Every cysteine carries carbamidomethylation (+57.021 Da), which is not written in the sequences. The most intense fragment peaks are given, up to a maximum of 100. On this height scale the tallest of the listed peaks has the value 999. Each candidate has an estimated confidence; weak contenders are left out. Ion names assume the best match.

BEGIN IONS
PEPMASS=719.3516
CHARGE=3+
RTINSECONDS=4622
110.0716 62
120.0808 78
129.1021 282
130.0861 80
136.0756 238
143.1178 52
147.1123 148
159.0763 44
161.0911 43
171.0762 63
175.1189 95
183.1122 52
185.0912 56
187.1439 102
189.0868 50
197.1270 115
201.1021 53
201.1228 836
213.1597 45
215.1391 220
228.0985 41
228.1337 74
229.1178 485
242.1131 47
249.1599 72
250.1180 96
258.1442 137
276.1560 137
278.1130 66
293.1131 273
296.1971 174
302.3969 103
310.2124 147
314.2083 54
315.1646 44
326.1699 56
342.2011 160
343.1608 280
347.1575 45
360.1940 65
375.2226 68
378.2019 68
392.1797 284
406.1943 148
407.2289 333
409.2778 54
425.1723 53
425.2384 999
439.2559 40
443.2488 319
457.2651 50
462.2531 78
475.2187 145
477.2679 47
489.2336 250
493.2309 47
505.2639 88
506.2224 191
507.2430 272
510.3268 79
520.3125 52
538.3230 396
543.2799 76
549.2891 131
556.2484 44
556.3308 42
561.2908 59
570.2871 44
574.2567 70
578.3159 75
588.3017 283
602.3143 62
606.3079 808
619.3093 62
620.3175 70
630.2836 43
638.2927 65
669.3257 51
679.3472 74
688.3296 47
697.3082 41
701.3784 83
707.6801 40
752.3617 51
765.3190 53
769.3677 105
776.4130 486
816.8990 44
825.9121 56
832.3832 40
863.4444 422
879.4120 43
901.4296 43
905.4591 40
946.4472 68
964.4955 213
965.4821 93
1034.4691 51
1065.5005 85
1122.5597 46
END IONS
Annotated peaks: 129.1021 y1-H2O | 130.0861 y1-NH3 | 136.0756 Y immonium | 147.1123 y1 | 159.0763 int. GT | 161.0911 int. TS-CO | 171.0762 int. TS-H2O | 189.0868 int. TS | 201.1228 a2 | 228.1337 int. LN | 229.1178 b2 | 250.1180 int. NY-CO | 258.1442 y2-H2O | 276.1560 y2 | 278.1130 int. NY | 315.1646 a3 | 343.1608 b3 | 347.1575 int. GTTS | 360.1940 y7²⁺ | 375.2226 y3 | 462.2531 y4 | 506.2224 b4 | 549.2891 y5 | 588.3017 y6-H2O | 606.3079 y6 | 619.3093 b5 | 638.2927 b12-H2O²⁺ | 701.3784 y7-H2O | 769.3677 y16²⁺ | 776.4130 y8 | 816.8990 y17-H2O²⁺ | 825.9121 y17²⁺ | 863.4444 y9 | 901.4296 b8-H2O | 964.4955 y10 | 1034.4691 b9 | 1122.5597 y12
Sequence: DLNYLKDGN(deam)GTTSGIGSSVEK
Assignment confidence: 95%
Competing matches: none
Modifications: deamidation on N9
Calculated mass: 2155.0281 Da
Intensity explained: 48%
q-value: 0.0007
Residues whose order the peaks leave open: D1-L2, K6-N9, G10-T11

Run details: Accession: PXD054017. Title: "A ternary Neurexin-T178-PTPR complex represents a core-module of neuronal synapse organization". Species in the dataset: Mus musculus and Rattus norvegicus. Digested with trypsin. Precursor fragmentation: HCD.